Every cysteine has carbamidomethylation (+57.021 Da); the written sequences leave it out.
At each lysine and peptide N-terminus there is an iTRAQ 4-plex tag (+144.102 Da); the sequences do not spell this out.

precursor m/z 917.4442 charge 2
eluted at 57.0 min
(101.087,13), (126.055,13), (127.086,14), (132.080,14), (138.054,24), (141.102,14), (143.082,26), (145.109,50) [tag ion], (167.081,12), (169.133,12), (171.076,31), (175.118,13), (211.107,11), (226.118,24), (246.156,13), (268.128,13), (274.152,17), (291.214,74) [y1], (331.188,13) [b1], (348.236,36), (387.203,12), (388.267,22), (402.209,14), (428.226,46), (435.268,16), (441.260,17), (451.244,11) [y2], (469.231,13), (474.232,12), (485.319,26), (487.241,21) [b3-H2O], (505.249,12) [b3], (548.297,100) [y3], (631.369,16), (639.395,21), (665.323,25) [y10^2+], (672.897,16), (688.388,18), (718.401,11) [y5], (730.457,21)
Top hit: WSSPPQCEGLPCK - medium, 80%
Precursor neutral mass: 1832.874 Da

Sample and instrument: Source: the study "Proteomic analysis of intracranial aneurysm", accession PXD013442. The material is from Homo sapiens. Experimental condition: material: brain vessel tissue; groups in itraq mix: control and three intracranial aneurysm subgroups (pooled). Proteins were digested with trypsin. The spectra come from LTQ Orbitrap, and fragmentation was by HCD.